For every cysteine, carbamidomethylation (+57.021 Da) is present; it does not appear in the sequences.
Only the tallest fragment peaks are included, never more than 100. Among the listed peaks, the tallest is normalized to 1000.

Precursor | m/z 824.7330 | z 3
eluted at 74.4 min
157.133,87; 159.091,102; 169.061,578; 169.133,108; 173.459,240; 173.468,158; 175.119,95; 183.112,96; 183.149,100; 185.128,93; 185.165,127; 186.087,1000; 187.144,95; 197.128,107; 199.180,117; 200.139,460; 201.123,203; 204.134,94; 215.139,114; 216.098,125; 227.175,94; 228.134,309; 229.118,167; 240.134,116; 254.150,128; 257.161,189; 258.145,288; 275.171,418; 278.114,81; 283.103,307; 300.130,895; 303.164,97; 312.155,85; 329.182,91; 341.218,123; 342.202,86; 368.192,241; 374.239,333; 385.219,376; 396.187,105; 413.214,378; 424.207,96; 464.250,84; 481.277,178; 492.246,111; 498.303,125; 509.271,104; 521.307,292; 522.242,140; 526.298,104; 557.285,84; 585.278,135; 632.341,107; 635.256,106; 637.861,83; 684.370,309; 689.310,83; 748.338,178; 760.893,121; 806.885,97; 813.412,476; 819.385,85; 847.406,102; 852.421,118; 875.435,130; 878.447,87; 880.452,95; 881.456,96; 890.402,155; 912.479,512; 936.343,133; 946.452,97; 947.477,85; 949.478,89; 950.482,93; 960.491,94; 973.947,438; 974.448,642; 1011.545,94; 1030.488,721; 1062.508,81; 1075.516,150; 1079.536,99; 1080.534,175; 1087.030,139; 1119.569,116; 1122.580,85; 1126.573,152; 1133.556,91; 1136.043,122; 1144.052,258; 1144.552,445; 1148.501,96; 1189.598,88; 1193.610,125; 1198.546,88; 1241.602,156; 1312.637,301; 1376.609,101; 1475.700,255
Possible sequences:
1. GQNILGYNHYADDVVEYFVQK	0.99
Mods: none
Calculated monoisotopic mass: 2471.1757 Da
Precursor error: +0.6 ppm
Cleavages seen: 16 of 20
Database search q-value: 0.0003
Neutral mass: 2471.177 Da
Stretches of unproven order: G1-Q2, G6-N8, Q20-K21
Assigned peaks: b2-NH3 169.061; b2 186.087; int(IL-CO) 199.180; int(NI-CO) 200.139; int(VE-CO) 201.123; int(IL) 227.175; int(NI) 228.134; int(VE) 229.118; y2-H2O 257.161; y2-NH3 258.145; y2 275.171; int(YN) 278.114; b3-NH3 283.103; b3 300.130; int(NIL) 341.218; y3 374.239; a4 385.219; b4-NH3 396.187; b4 413.214; a5 498.303; b5-NH3 509.271; y4 521.307; b5 526.298; y5 684.370; y13++ 806.885; y6 813.412; y7 912.479; y16++ 973.947; y16++ iso1 974.448; y8 1011.545; y17++ 1030.488; y18++ 1087.030; y9 1126.573; y19++ 1144.052; y19++ iso1 1144.552; y10 1241.602; y11 1312.637; y12 1475.700

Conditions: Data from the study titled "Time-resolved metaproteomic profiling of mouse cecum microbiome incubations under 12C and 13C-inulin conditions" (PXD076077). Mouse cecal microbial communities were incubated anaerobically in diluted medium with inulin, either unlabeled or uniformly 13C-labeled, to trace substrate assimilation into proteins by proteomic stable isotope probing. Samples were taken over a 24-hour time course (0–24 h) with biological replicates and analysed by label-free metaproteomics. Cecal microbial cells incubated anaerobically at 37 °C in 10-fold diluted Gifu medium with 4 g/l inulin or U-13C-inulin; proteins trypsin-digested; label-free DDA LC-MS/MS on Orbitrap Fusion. enzyme=trypsin. Spectra were recorded on Orbitrap Fusion using HCD fragmentation.